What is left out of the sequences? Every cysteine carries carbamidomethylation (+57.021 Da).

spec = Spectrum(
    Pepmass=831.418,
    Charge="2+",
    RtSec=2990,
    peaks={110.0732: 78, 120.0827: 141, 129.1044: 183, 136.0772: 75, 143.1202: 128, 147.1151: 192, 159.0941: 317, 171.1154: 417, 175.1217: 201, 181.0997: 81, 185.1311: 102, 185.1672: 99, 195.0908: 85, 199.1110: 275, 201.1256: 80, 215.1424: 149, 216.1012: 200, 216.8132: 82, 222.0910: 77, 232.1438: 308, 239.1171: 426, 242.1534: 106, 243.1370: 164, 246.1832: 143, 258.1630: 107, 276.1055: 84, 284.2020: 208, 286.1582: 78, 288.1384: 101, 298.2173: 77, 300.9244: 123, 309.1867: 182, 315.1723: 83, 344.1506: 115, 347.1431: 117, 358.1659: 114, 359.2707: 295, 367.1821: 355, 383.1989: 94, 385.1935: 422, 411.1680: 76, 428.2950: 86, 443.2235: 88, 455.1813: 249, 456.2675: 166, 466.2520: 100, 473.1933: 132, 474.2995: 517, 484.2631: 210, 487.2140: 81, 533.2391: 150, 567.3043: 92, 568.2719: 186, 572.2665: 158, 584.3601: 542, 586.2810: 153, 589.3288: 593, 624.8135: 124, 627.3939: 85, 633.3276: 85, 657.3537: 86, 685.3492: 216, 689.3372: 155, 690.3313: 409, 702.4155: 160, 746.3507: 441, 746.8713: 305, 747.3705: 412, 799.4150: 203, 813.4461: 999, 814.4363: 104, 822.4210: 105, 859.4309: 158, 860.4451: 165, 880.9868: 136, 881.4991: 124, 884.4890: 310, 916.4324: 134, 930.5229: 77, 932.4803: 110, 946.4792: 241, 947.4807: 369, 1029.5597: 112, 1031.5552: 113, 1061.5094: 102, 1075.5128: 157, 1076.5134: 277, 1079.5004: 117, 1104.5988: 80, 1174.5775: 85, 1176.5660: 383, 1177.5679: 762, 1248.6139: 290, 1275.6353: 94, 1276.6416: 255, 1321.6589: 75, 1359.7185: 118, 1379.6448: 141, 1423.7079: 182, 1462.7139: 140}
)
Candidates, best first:
1) THGDFATNIAM(+15.99)QLAR: probable
Formula: C70H112N22O23S | Share of listed intensity explained: 8% | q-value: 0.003 | Source protein: Arginine--tRNA ligase (argS, A0A2X0RJB0) | Organism: Brochothrix thermosphacta
Assigned peaks: 175.1217 y1 | 1104.5988 y10 | 1423.7079 y13 | 239.1171 b2 | 411.1680 b4 | 1359.7185 y13-CH4SO | 799.4150 parent-CH4SO²⁺ | 110.0732 H immonium | 120.0827 F immonium

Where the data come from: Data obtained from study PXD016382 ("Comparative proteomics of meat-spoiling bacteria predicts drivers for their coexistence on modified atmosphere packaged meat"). Sample details: material: bacterial cells; medium: meat simulation medium; time: exponential growth phase. The peptides come from proteins digested with trypsin. Fragmentation was carried out by HCD, with Q Exactive HF-X as the instrument.